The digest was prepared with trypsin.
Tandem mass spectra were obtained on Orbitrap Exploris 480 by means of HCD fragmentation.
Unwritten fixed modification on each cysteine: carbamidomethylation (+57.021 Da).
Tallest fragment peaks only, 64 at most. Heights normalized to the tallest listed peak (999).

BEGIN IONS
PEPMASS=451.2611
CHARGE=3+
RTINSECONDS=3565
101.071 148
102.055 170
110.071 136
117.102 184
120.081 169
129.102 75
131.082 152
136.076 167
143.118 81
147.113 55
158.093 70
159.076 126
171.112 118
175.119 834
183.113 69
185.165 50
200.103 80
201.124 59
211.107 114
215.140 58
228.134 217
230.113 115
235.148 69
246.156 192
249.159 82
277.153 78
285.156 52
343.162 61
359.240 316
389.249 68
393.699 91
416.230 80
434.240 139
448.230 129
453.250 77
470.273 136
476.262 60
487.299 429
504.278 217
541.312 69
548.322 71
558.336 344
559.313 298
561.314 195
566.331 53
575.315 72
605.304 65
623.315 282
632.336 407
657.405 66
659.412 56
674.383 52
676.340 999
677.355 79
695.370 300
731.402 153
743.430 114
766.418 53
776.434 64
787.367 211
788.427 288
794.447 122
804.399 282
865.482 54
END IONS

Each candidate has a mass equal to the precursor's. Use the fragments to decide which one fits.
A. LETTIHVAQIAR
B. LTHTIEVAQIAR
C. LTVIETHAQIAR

The answer is LTHTIEVAQIAR, option B. Ion types: b and y; matched: 9 for A, 12 for B and 8 for C.

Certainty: confident, 99%
Ion assignments: 101.071 [immonium Q]; 102.055 [immonium E]; 110.071 [immonium H]; 158.093 [y1-NH3]; 175.119 [y1]; 215.140 [b2]; 246.156 [y2]; 359.240 [y3]; 453.250 [b4]; 470.273 [y4-NH3]; 487.299 [y4]; 541.312 [y5-NH3]; 548.322 [b5-H2O]; 558.336 [y5]; 566.331 [b5]; 657.405 [y6]; 677.355 [b6-H2O]; 695.370 [b6]; 776.434 [b7-H2O]; 794.447 [b7]; 865.482 [b8]
Likely co-fragmented peptide: VQDLSWR/2 at m/z 452.24, with 228.134 [b2]; 343.162 [b3]; 448.230 [y3]; 561.314 [y4]; 676.340 [y5]; 804.399 [y6]